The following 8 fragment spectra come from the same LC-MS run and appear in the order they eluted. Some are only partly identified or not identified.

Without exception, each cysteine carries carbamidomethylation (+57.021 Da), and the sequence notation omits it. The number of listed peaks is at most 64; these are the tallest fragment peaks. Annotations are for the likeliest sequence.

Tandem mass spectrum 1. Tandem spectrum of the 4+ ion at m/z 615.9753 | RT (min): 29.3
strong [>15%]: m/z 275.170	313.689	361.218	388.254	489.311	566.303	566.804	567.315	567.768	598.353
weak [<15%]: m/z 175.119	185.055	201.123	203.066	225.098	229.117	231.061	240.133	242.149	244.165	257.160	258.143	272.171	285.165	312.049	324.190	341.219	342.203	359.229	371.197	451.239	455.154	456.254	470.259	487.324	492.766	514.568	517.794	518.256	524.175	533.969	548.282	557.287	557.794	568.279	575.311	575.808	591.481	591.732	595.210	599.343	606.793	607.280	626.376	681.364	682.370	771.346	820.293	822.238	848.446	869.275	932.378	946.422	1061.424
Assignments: 175.119 is y1 | 361.218 is y3 | 489.311 is y4 | 626.376 is y5 | 313.689 is y5²⁺ | 371.197 is y6²⁺ | 492.766 is y8²⁺ | 557.287 is y9²⁺ | 231.061 is b2 | 455.154 is b4 | 822.238 is b7 | 257.160 is y2-NH3 | 548.282 is y9-H2O²⁺ | 771.346 is y13-H3PO4²⁺ | 524.175 is b5-H3PO4 | 595.210 is b6-H3PO4 | 869.275 is b15-H3PO4²⁺ | 203.066 is a2 | 591.481 is prec-H3PO4⁴⁺ | 591.732 is prec-H3PO4⁴⁺+i
Top candidate: DDSHS(ph)AEDS(ph)EDEKDDHKSVR, strong; alternatively DDS(ph)HSAEDS(ph)EDEKDDHKSVR, very weak
Same sequence; the site is what is uncertain.
Modified residues: phosphorylation on S5 and phosphorylation on S9
Elemental formula: C89H139N29O49P2
Explained intensity: 29%
Order not shown by the fragments: S3-H4, S5-E7, D8-D11, K13-D14, S18-V19

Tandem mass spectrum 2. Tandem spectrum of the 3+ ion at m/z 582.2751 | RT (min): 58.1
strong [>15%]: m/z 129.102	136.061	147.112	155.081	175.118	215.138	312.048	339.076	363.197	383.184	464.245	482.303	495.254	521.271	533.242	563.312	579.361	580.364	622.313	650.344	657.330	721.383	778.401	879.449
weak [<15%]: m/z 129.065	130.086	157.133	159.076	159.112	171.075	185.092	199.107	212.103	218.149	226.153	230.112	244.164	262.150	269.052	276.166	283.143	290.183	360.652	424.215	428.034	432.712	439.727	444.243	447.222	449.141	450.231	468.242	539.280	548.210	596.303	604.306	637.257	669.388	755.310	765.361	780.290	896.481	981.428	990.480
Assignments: 175.118 is y1 | 276.166 is y2 | 363.197 is y3 | 464.245 is y4 | 563.312 is y5 | 650.344 is y6 | 721.383 is y7 | 778.401 is y8 | 879.449 is y9 | 269.052 is b2 | 637.257 is b6 | 447.222 is y4-NH3 | 990.480 is y10-NH3 | 495.254 is y10-H2O²⁺ | 171.075 is b2-H3PO4 | 449.141 is b4-H2O | 468.242 is b5-H3PO4 | 548.210 is b5-H2O | 539.280 is b6-H3PO4 | 129.065 is int GA | 159.076 is int TG | 199.107 is int PT | 212.103 is int TQ-H2O | 230.112 is int TQ
Top candidate: TS(ph)PTVATQTGASVTSTR, strong; alternatively T(ph)SPTVATQTGASVTSTR, very weak
Same sequence; the site is what is uncertain.
Modified residues: phosphorylation on S2
Elemental formula: C67H118N21O31P
Explained intensity: 48%
Order not shown by the fragments: T1-S2, P3-A6, T7-Q8

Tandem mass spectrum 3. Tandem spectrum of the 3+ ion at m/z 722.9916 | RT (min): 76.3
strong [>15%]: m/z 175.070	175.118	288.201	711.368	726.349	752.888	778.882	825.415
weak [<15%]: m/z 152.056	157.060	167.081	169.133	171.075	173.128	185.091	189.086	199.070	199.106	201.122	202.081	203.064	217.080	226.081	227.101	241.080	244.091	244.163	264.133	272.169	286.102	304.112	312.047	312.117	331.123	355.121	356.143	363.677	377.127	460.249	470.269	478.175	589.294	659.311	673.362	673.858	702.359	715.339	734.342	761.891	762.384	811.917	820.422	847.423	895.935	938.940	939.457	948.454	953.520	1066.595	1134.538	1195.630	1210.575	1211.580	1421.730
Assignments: 175.118 is y1 | 288.201 is y2 | 460.249 is y4 | 589.294 is y5 | 726.349 is y6 | 363.677 is y6²⁺ | 825.415 is y7 | 1066.595 is y9 | 1195.630 is y10 | 1421.730 is y12 | 711.368 is y12²⁺ | 175.070 is b2 | 377.127 is b4 | 478.175 is b5 | 702.359 is y12-H2O²⁺ | 752.888 is y13-H3PO4²⁺ | 157.060 is b2-H2O | 244.091 is b3-H2O | 171.075 is int TS-H2O | 189.086 is int TS | 199.070 is int DT-H2O | 199.106 is int PE-CO | 203.064 is int SD | 217.080 is int DT | 227.101 is int PE | 286.102 is int SDT-H2O | 304.112 is int SDT | 356.143 is int PEE
Top candidate: SSSDTST(ph)PEELKVHEGDLR, weak; alternatively SSSDTS(ph)TPEELKVHEGDLR, very weak
Same sequence; the site is what is uncertain.

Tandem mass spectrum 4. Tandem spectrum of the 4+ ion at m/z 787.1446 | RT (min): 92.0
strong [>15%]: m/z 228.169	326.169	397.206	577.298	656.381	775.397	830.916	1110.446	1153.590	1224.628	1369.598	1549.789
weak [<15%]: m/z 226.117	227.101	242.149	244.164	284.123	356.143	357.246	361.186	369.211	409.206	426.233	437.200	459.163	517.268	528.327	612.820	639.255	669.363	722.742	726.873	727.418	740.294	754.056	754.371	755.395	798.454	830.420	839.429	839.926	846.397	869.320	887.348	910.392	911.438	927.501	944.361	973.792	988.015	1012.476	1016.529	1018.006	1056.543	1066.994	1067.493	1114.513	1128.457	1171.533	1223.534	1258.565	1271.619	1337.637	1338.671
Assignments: 244.164 is y2 | 528.327 is y4 | 656.381 is y6 | 727.418 is y7 | 798.454 is y8 | 927.501 is y9 | 1056.543 is y10 | 1153.590 is y11 | 577.298 is y11²⁺ | 1224.628 is y12 | 612.820 is y12²⁺ | 669.363 is y13²⁺ | 726.873 is y14²⁺ | 1549.789 is y15 | 775.397 is y15²⁺ | 517.268 is y15³⁺ | 839.429 is y16²⁺ | 988.015 is y19²⁺ | 1016.529 is y20²⁺ | 228.169 is b2 | 1114.513 is b10 | 1171.533 is b11 | 830.420 is y16-H2O²⁺ | 830.916 is y16-NH3²⁺ | 226.117 is int QP | 227.101 is int PE | 242.149 is int LQ | 284.123 is int EGP | 326.169 is int PDL | 356.143 is int PEE | 397.206 is int PDLA | 426.233 is int PSLQ | 459.163 is int PPPS(ph) | 839.926 is y16²⁺+i
Top candidate: VKPPPS(ph)PTTEGPSLQPDLAPEEAAGAQRPK, strong; alternatively VKPPPSPT(ph)TEGPSLQPDLAPEEAAGAQRPK, very weak; alternatively VKPPPSPTT(ph)EGPSLQPDLAPEEAAGAQRPK, very weak
Same sequence; the site is what is uncertain.
Modified residues: phosphorylation on S6
Elemental formula: C134H218N37O48P
Explained intensity: 73%
Order not shown by the fragments: V1-K2, P3-E10, P12-L14, G25-A26, Q27-R28, P29-K30

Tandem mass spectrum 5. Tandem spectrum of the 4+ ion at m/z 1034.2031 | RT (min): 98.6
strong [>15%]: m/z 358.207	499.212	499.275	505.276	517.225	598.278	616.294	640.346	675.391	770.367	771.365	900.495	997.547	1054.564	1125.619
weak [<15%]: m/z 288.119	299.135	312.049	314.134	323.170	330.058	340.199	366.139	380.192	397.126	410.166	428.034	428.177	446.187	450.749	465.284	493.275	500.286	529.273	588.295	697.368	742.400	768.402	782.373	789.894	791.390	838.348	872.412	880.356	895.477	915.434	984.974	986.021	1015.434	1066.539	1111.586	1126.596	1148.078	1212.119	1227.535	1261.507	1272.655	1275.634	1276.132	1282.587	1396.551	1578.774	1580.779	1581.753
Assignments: 358.207 is y4 | 505.276 is y5 | 675.391 is y7 | 900.495 is y9 | 450.749 is y9²⁺ | 997.547 is y10 | 499.275 is y10²⁺ | 1054.564 is y11 | 1125.619 is y12 | 1272.655 is y13 | 446.187 is b5 | 517.225 is b6 | 616.294 is b7 | 880.356 is b9 | 340.199 is y4-H2O | 299.135 is b4-H2O | 428.177 is b5-H2O | 499.212 is b6-H2O | 598.278 is b7-H2O | 782.373 is b9-H3PO4 | 1282.587 is b14-H3PO4 | 588.295 is a7 | 288.119 is int ASE | 323.170 is int PPQ | 380.192 is int LEH | 493.275 is int PPQGL | 640.346 is int PPQGLF
Top candidate: TGASEAVPS(ph)EGKGELEHSQQEEDGEEAM(ox)AGPPQGLFPGGK, weak; alternatively TGASEAVPSEGKGELEHS(ph)QQEEDGEEAM(ox)AGPPQGLFPGGK, weak
Same sequence; the site is what is uncertain.

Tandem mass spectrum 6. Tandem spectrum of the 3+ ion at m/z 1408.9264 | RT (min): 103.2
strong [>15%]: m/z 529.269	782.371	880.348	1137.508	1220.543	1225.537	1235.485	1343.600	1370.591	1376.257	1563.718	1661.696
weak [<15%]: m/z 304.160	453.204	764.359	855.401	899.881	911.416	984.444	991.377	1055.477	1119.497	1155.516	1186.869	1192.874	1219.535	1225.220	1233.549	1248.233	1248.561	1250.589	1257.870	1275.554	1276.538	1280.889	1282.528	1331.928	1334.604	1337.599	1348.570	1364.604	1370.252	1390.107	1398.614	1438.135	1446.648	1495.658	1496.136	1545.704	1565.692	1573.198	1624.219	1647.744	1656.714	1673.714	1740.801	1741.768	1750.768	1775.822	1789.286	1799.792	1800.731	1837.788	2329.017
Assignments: 304.160 is y2 | 529.269 is y4 | 880.348 is y7 | 1235.485 is y10 | 1348.570 is y11 | 1661.696 is y14 | 899.881 is y15²⁺ | 1837.788 is y33²⁺ | 1282.528 is b24²⁺ | 782.371 is y7-H3PO4 | 911.416 is y8-H3PO4 | 991.377 is y8-H2O | 1137.508 is y10-H3PO4 | 1250.589 is y11-H3PO4 | 1563.718 is y14-H3PO4 | 453.204 is b5-H3PO4 | 855.401 is b9-H3PO4 | 984.444 is b10-H3PO4 | 1055.477 is b11-H3PO4 | 1775.822 is b18-H3PO4 | 2329.017 is b23-H3PO4 | 1233.549 is b24-H3PO4²⁺ | 1390.107 is b27-H3PO4²⁺ | 1446.648 is b28-H3PO4²⁺ | 1624.219 is b31-H3PO4²⁺ | 1376.257 is prec-H3PO4³⁺
Top candidate: ASQPS(ph)PPAHEAGYSTLAQSYTSDHPSELPEEPSS(ph)PQER, moderate; alternatively AS(ph)QPSPPAHEAGYSTLAQSYTSDHPSELPEEPSS(ph)PQER, very weak; alternatively ASQPS(ph)PPAHEAGYSTLAQSYTSDHPSELPEEPS(ph)SPQER, very weak
Same sequence; the site is what is uncertain.

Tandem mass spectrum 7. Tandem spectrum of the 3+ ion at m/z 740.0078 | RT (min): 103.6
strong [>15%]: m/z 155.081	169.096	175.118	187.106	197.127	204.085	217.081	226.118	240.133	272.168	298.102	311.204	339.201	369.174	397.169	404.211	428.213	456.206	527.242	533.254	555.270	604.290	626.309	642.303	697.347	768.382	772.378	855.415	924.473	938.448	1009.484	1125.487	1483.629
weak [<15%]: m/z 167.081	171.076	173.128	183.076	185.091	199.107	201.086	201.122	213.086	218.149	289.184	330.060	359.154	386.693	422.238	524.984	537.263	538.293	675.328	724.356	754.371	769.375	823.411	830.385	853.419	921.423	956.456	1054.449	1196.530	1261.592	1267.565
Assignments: 218.149 is y2 | 289.184 is y3 | 404.211 is y4 | 533.254 is y5 | 604.290 is y6 | 675.328 is y7 | 772.378 is y8 | 386.693 is y8²⁺ | 1054.449 is y10 | 1125.487 is y11 | 1196.530 is y12 | 1267.565 is y13 | 1483.629 is y15 | 183.076 is b2 | 298.102 is b3 | 397.169 is b4 | 201.122 is y2-NH3 | 754.371 is y8-H2O | 855.415 is y9-H3PO4 | 428.213 is y9-H3PO4²⁺ | 956.456 is y10-H3PO4 | 155.081 is a2 | 369.174 is a4 | 240.133 is int PAA | 339.201 is int VPAA | 359.154 is int TDAA | 555.270 is int PAAVTD
Top candidate: (pyro)-QADVPAAVTDAAATT(ph)PAAEDAAK, strong
Modified residues: cyclisation to pyroglutamate on the N-terminus and phosphorylation on T15
Elemental formula: C90H145N24O39P
Explained intensity: 53%
Order not shown by the fragments: Q1-A2, P5-V8, T9-D10, T14-T15, A22-K23

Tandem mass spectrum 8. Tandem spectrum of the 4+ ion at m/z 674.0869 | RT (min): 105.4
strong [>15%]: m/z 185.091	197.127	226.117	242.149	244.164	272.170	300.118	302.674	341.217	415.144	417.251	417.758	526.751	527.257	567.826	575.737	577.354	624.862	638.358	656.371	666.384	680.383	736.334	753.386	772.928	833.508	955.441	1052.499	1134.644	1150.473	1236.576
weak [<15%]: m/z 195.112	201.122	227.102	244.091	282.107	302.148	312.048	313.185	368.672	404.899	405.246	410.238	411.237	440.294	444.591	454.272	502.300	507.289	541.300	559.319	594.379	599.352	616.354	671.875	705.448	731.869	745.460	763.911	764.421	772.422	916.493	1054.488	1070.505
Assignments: 272.170 is y2 | 736.334 is y6 | 368.672 is y6²⁺ | 1150.473 is y10 | 575.737 is y10²⁺ | 440.294 is b4 | 577.354 is b5 | 705.448 is b6 | 833.508 is b7 | 417.251 is b7²⁺ | 1134.644 is b10 | 567.826 is b10²⁺ | 616.354 is b11²⁺ | 411.237 is b11³⁺ | 680.383 is b12²⁺ | 772.422 is b14²⁺ | 454.272 is y4-H3PO4 | 541.300 is y5-H3PO4 | 638.358 is y6-H3PO4 | 753.386 is y7-H3PO4 | 955.441 is y9-H3PO4 | 1052.499 is y10-H3PO4 | 526.751 is y10-H3PO4²⁺ | 1236.576 is y12-H3PO4 | 559.319 is b10-NH3²⁺ | 671.875 is b12-NH3²⁺ | 763.911 is b14-NH3²⁺ | 185.091 is int PS | 201.122 is int SL | 226.117 is int QP | 282.107 is int PSD-H2O | 300.118 is int PSD | 302.148 is int PGF | 415.144 is int PSDD | 527.257 is int PGFPQ | 772.928 is b14²⁺+i
Top candidate: LRGLHKQPGFPQPSPSDDPSLS(ph)PR, strong
Modified residues: phosphorylation on S22
Elemental formula: C115H182N35O38P
Explained intensity: 72%
Order not shown by the fragments: L1-L4, P8-F10, P13-S14, P15-D18, P19-S22, P23-R24

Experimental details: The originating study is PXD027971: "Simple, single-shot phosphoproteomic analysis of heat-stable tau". The study's record names Macaca mulatta and Rattus norvegicus. The protease used was trypsin. Tandem mass spectra were obtained on Q Exactive.